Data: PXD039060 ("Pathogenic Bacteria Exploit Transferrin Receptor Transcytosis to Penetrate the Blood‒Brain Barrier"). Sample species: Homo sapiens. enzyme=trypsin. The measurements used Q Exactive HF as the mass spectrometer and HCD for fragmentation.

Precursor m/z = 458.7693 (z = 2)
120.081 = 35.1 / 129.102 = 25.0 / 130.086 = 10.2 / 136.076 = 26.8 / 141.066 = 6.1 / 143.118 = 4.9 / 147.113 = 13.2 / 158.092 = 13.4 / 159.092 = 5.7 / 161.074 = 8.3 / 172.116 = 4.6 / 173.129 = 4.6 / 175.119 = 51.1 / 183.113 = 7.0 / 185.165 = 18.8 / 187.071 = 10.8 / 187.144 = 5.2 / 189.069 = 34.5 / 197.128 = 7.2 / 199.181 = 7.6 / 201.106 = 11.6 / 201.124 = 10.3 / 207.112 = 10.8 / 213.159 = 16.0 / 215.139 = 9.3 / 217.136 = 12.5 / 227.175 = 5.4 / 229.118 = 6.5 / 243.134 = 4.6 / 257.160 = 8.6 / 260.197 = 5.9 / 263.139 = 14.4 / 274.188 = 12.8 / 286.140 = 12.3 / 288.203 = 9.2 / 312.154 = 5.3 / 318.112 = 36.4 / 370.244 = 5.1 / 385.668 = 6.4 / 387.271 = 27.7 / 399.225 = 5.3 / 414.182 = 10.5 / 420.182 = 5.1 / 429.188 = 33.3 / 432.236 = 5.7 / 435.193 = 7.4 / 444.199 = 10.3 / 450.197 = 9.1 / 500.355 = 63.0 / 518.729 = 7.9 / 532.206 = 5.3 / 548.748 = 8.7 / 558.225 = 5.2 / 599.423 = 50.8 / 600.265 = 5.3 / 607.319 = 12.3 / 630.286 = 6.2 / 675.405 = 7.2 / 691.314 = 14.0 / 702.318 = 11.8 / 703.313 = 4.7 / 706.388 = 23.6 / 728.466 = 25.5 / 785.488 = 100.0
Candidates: {"MGEVLLVR": 0.99}
Mods: none; Formula: C40H73N11O11S; Precursor error: +3.1 ppm; From protein: Dihydrolipoyllysine-residue acetyltransferase component of pyruvate dehydrogenase complex, mitochondrial (DLAT, P10515); Residues: 454-461; Protein's organism: Homo sapiens
Interpreted peaks: [(158.092, "y(1)-NH3"), (161.074, "a(2)"), (175.119, "y(1)"), (185.165, "VL-CO internal"), (187.071, "GE internal"), (189.069, "b(2)"), (199.181, "LL-CO internal"), (201.124, "EV-CO internal"), (213.159, "VL internal"), (227.175, "LL internal"), (229.118, "EV internal"), (257.160, "y(2)-NH3"), (274.188, "y(2)"), (286.140, "GEV internal"), (318.112, "b(3)"), (370.244, "y(3)-NH3"), (387.271, "y(3)"), (399.225, "GEVL internal"), (500.355, "y(4)"), (599.423, "y(5)"), (728.466, "y(6)"), (785.488, "y(7)")]